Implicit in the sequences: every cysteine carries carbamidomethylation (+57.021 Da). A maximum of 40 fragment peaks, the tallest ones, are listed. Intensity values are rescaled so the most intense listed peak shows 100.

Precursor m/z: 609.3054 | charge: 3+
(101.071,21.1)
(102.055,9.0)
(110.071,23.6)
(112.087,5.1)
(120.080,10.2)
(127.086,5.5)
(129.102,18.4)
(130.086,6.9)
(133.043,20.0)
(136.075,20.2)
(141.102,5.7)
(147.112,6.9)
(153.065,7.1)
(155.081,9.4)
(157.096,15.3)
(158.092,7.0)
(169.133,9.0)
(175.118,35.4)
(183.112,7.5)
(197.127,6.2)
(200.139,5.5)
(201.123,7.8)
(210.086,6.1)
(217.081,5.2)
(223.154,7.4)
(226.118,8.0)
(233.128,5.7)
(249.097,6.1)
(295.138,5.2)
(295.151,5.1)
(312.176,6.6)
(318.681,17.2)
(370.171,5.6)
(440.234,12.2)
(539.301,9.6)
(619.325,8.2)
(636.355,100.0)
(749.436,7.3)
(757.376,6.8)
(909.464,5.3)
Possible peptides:
1. SPQGP[Oxidation]YLGTCIPVQHR (more likely than not)
Precursor neutral mass: 1824.894 Da
Assigned peaks:
immonium Q 101.071
immonium H 110.071
immonium R-NH3 112.087
immonium C(cam) 133.043
immonium Y 136.075
a2 157.096
y1-NH3 158.092
int PV-CO 169.133
y1 175.118
int PV 197.127
int PQ 226.118
b3-H2O 295.138
y2-NH3 295.151
y2 312.176
y5++ 318.681
b4 370.171
y3 440.234
y4 539.301
y5-NH3 619.325
y5 636.355
y6 749.436
y13++ 757.376
y7 909.464

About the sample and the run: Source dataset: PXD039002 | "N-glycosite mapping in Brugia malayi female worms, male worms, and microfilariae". This sample is of Brugia malayi origin. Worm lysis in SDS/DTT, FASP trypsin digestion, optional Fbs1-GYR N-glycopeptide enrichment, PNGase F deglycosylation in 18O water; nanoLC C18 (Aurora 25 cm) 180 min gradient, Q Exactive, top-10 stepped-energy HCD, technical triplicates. Conditions of this sample: material: whole worms; time: adult male; treatment: PNGase F deglycosylation in 18O water; extract: total tryptic peptides (no enrichment). Digestion was done with trypsin. Acquisition was done on Q Exactive.